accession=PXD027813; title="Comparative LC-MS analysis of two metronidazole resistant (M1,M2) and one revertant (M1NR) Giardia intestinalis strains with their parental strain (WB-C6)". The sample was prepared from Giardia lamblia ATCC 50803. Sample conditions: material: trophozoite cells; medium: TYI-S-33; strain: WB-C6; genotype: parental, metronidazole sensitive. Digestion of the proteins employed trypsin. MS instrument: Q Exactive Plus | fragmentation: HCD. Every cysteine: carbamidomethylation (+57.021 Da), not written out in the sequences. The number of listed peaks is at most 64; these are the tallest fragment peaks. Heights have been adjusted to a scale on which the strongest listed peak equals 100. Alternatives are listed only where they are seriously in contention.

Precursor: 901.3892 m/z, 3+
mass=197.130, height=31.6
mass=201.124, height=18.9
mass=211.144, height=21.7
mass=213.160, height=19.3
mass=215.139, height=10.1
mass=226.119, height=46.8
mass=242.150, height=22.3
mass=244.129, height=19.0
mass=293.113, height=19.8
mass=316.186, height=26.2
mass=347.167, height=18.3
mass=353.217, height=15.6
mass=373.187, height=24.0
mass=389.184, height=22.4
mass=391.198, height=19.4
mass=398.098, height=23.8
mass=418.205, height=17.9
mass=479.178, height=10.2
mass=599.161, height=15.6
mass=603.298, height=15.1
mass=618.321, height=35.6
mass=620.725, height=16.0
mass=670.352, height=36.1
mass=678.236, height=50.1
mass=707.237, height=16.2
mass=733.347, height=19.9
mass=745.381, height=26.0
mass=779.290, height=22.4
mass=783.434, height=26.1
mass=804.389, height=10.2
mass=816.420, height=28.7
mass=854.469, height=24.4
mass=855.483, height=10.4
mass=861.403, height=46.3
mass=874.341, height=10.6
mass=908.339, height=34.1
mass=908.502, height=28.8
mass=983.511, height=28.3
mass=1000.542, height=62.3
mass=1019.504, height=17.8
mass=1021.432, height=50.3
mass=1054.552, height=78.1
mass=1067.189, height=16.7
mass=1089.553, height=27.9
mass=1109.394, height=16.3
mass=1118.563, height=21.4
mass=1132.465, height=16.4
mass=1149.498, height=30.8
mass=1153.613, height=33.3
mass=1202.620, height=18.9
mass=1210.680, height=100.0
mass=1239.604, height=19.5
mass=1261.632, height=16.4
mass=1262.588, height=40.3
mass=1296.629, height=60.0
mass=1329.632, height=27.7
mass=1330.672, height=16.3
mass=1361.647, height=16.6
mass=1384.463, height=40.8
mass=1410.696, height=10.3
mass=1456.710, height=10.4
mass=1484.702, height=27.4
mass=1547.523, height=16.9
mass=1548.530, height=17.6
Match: MSMCGLTESNCDYVAEAIHDAVTK [90%]
Precursor error: -1.3 ppm | Matched intensity: 14% | Bonds covered: 6 of 23 | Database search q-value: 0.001 | From protein: Aspartate aminotransferase (GL50803_0091056, A8B1V5) | Organism: Giardia intestinalis | Precursor neutral mass: 2701.146 Da | Stretches of unproven order: M1-Y13, H19-K24
Assignments:
mass=197.130, height=31.6 none
mass=201.124, height=18.9 y4-NH3^2+
mass=211.144, height=21.7 none
mass=213.160, height=19.3 none
mass=215.139, height=10.1 none
mass=226.119, height=46.8 none
mass=242.150, height=22.3 none
mass=244.129, height=19.0 none
mass=293.113, height=19.8 none
mass=316.186, height=26.2 none
mass=347.167, height=18.3 none
mass=353.217, height=15.6 none
mass=373.187, height=24.0 none
mass=389.184, height=22.4 none
mass=391.198, height=19.4 none
mass=398.098, height=23.8 none
mass=418.205, height=17.9 none
mass=479.178, height=10.2 none
mass=599.161, height=15.6 none
mass=603.298, height=15.1 none
mass=618.321, height=35.6 none
mass=620.725, height=16.0 none
mass=670.352, height=36.1 y6
mass=678.236, height=50.1 none
mass=707.237, height=16.2 none
mass=733.347, height=19.9 none
mass=745.381, height=26.0 none
mass=779.290, height=22.4 none
mass=783.434, height=26.1 y7
mass=804.389, height=10.2 none
mass=816.420, height=28.7 none
mass=854.469, height=24.4 y8
mass=855.483, height=10.4 none
mass=861.403, height=46.3 none
mass=874.341, height=10.6 none
mass=908.339, height=34.1 none
mass=908.502, height=28.8 none
mass=983.511, height=28.3 y9
mass=1000.542, height=62.3 none
mass=1019.504, height=17.8 none
mass=1021.432, height=50.3 none
mass=1054.552, height=78.1 y10
mass=1067.189, height=16.7 none
mass=1089.553, height=27.9 none
mass=1109.394, height=16.3 none
mass=1118.563, height=21.4 none
mass=1132.465, height=16.4 none
mass=1149.498, height=30.8 none
mass=1153.613, height=33.3 y11
mass=1202.620, height=18.9 none
mass=1210.680, height=100.0 none
mass=1239.604, height=19.5 none
mass=1261.632, height=16.4 none
mass=1262.588, height=40.3 none
mass=1296.629, height=60.0 none
mass=1329.632, height=27.7 none
mass=1330.672, height=16.3 none
mass=1361.647, height=16.6 none
mass=1384.463, height=40.8 none
mass=1410.696, height=10.3 none
mass=1456.710, height=10.4 none
mass=1484.702, height=27.4 none
mass=1547.523, height=16.9 none
mass=1548.530, height=17.6 none